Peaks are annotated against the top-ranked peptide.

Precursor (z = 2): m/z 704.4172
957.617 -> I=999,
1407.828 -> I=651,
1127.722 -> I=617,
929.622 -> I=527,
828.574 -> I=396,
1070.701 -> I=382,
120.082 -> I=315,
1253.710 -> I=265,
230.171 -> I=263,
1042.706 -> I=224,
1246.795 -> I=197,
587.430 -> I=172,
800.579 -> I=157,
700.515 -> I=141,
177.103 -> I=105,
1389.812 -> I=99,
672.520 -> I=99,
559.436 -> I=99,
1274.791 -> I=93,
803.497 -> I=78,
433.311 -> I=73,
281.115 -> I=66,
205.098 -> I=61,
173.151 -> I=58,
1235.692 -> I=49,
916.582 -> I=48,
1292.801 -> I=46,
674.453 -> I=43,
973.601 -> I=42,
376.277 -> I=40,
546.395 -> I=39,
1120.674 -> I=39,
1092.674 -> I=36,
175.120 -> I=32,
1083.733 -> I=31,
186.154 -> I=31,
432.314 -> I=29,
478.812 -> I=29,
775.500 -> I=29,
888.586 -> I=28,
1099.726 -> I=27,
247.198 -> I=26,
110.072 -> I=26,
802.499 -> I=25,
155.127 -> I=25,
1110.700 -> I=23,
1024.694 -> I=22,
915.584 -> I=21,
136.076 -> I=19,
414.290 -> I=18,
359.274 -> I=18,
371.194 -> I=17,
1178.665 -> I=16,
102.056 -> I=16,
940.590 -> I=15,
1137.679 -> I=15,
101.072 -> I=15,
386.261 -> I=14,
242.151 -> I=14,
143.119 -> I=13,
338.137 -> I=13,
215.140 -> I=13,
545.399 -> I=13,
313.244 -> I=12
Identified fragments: 281.115 -> y2, 338.137 -> y3, 587.430 -> b1, 700.515 -> b2, 828.574 -> b3, 957.617 -> b4, 1070.701 -> b5, 1127.722 -> b6, 1274.791 -> b7, 940.590 -> b4-NH3, 1110.700 -> b6-NH3, 559.436 -> a1, 672.520 -> a2, 800.579 -> a3, 929.622 -> a4, 1042.706 -> a5, 1099.726 -> a6, 1246.795 -> a7, 1407.828 -> p, 177.103 -> internal GF-CO, 205.098 -> internal GF, 242.151 -> internal LQ, 371.194 -> internal LQE, 101.072 -> immonium Q, 102.056 -> immonium E, 120.082 -> immonium F, 230.171 -> cleaved tag
Rank 1: [TMT6plex]-K[TMT6plex]LQELGFD, near certain
Elemental formula: C59[13C]8H108N12[15N]2O18 | Calculated monoisotopic mass: 1406.8175 Da | Precursor mass error: +1.7 ppm | Cleavages seen: 7 of 7 | Order not shown by the fragments: none

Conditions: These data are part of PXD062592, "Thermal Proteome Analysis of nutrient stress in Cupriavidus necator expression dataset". Organism(s): Cupriavidus necator H16. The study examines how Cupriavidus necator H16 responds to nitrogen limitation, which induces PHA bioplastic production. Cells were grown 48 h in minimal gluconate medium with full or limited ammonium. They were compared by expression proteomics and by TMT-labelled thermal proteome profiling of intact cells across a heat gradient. Recorded for this sample: strain: H16; material: cells. The peptides come from proteins digested with trypsin. Acquired on Q Exactive. Note that fragments of known charge are reported as if singly charged.